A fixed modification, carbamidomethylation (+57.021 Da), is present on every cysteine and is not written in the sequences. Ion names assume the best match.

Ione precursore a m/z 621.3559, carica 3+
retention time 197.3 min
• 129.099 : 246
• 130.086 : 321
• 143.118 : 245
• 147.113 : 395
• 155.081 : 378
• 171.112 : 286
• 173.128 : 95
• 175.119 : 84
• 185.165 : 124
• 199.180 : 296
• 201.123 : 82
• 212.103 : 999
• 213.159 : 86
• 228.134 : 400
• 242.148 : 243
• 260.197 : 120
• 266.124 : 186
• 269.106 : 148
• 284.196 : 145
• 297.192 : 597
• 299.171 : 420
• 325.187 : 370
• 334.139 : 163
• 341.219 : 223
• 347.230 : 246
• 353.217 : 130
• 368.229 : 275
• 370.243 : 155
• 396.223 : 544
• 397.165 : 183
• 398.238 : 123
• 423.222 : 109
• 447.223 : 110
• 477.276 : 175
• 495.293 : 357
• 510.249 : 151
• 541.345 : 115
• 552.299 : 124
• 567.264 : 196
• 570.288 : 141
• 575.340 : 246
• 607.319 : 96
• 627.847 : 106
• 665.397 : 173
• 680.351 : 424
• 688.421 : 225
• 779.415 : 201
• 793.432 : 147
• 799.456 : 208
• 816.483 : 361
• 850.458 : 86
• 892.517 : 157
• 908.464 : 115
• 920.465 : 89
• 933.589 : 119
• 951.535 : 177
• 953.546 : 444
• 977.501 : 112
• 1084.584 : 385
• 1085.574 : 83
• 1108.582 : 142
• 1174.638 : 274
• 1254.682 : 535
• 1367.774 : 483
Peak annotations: y_1 = 147.113; y_2 = 260.197; y_3 = 347.230; y_5 = 575.340; y_6 = 688.421; y_7 = 816.483; y_8 = 953.546; y_8^2 = 477.276; y_9 = 1084.584; y_11 = 1254.682; y_11^2 = 627.847; y_12 = 1367.774; b_2 = 155.081; b_3 = 212.103; b_4 = 325.187; b_5 = 396.223; b_6 = 495.293; b_8 = 665.397; b_12 = 1174.638; y_1-NH3 = 130.086; y_7-NH3 = 799.456; a_4 = 297.192; a_5 = 368.229; int GL-CO = 143.118; int GL = 171.112; int SI-CO = 173.128; int VL-CO = 185.165; int SI = 201.123; int VL = 213.159; int GGL = 228.134; int QI = 242.148; int HQ = 266.124; int MH = 269.106; int LAV = 284.196; int GGLA = 299.171; int QIV = 341.219; int MHQ = 397.165; int IMHQ = 510.249
Top hit: PGGLAVLGIMHQIVESIK (prob. 99%)
Chemical formula: C84H144N22O23S; Monoisotopic mass: 1861.0495 Da; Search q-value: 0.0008; Stretches of unproven order: P1-G2, V14-E15

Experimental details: Species: Schistosoma mansoni. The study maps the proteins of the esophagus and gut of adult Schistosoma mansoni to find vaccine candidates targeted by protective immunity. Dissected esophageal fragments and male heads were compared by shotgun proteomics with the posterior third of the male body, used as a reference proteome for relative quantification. Conditions of this sample: material: male posterior third (back end); time: adult, 45 days after mouse infection; sex: male. The protease here was trypsin.